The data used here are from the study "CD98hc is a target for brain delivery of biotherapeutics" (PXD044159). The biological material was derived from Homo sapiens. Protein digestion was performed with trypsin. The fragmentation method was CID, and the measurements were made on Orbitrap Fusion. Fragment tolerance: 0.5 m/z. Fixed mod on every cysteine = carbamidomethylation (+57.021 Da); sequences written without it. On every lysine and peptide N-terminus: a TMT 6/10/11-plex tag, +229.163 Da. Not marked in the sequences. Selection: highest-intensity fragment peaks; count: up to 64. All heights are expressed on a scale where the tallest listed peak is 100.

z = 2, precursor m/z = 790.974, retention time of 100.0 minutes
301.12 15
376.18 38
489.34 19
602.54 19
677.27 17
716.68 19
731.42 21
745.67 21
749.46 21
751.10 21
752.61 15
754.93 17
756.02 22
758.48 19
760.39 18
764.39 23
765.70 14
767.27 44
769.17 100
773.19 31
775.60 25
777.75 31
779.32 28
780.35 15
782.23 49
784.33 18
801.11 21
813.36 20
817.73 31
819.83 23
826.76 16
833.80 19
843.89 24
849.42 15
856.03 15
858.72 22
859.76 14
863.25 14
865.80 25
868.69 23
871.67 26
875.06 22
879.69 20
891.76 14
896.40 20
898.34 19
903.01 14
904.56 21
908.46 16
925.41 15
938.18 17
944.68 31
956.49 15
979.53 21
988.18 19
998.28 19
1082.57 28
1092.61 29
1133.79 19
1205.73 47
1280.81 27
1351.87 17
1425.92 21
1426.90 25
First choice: AFTQSTNLIK [near certain, 99%]
Molecular formula: C66[13C]8H123N15[15N]2O20 | Cleavages seen: 8 of 9 | Protein match: Zinc finger protein 629 (ZNF629, Q9UEG4) | Position in protein: 242-251 | Precursor neutral mass: 1579.933 Da | Stretches of unproven order: T3-Q4
Peak identities: 301.12 is b1; 376.18 is y1; 489.34 is y2; 602.54 is y3; 677.27 is b4; 716.68 is y4; 764.39 is b5; 782.23 is p-H2O 2+; 817.73 is y5; 904.56 is y6; 979.53 is b7; 1092.61 is b8; 1133.79 is y8; 1205.73 is b9; 1280.81 is y9